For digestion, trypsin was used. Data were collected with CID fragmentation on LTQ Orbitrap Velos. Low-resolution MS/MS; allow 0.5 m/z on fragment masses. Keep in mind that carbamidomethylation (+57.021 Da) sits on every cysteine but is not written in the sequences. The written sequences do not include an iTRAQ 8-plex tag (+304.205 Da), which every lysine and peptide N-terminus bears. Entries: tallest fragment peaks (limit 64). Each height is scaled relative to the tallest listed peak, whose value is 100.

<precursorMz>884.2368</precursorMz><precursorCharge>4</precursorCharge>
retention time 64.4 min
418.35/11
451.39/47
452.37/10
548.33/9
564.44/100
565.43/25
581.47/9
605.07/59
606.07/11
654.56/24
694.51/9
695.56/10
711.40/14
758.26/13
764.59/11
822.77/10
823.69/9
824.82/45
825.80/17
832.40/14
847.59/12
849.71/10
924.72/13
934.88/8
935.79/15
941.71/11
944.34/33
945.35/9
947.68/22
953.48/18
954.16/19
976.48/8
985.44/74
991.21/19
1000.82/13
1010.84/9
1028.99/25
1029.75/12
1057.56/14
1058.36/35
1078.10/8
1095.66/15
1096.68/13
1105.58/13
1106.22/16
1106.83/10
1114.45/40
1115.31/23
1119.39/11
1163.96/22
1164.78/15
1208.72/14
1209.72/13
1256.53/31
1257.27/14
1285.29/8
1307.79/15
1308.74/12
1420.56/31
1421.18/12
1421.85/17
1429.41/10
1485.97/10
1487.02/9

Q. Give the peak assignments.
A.
418.35	b_1
451.39	y_1
452.37	y_1 13C
564.44	y_2
565.43	y_2 13C
581.47	b_2
605.07	b_8^2
694.51	b_3
764.59	y_4
944.34	y_14^2
985.44	y_24^3
1000.82	y_15^2
1010.84	b_15^2
1057.56	y_16^2
1095.66	b_7
1096.68	b_7 13C
1114.45	y_17^2
1163.96	y_18^2
1208.72	b_8
1209.72	b_8 13C
1256.53	b_19^2
1307.79	b_9
1308.74	b_9 13C
1420.56	y_23^2 or b_23-H2O^2
1429.41	b_23^2
1485.97	b_24^2

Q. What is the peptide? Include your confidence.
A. {"IYLTADNLVLNLQDESFTRGSDSLIK": "almost certain"}

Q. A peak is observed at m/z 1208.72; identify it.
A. m/z 1208.72 is identified as b_8, representing the first 8 residues (IYLTADNL), charge 1+.

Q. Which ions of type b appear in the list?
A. b1, b2, b3, b7, b8, b9, b15, b19, b23 and b24.

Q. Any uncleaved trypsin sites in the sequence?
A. n = 1; after R19.